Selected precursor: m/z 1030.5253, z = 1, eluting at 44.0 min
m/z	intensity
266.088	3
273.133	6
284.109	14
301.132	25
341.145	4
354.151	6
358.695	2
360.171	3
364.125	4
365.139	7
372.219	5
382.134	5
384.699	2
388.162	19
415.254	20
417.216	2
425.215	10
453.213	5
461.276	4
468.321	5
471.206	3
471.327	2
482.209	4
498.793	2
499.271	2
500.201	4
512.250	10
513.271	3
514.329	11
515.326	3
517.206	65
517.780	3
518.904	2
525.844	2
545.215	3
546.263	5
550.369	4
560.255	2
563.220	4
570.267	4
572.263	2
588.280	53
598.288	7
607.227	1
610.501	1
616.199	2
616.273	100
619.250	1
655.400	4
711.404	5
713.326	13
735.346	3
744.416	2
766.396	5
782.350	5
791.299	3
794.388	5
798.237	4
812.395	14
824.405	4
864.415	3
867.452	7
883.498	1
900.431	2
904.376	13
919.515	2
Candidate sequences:
1) YHSEVPVSL (very strong, 99%)
Modifications: none
Monoisotopic mass: 1029.5131 Da
Explained intensity: 64%
Cleavages seen: 7 of 8
Protein's organism: Homo sapiens
Measured neutral mass: 1029.518 Da
What each peak is: {"273.133": "a2", "301.132": "b2", "360.171": "a3", "388.162": "b3", "415.254": "y4", "453.213": "int. HSEV", "514.329": "y5", "515.326": "y5 iso1", "517.206": "b4", "588.280": "a5", "616.273": "b5", "713.326": "b6", "794.388": "b7-H2O", "812.395": "b7", "867.452": "y8"}

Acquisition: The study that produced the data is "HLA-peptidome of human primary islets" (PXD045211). The material is from Homo sapiens. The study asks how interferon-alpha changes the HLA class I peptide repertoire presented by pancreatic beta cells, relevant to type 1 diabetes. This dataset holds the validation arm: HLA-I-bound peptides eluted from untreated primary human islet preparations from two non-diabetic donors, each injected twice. Experimental condition: material: pancreatic islets; clinical group: non-diabetic donor; treatment: none (untreated); extract: HLA class I-bound peptides (W6/32 immunoprecipitation). The experiment did not involve protease digestion of the sample. The experiment used timsTOF SCP as its mass spectrometer.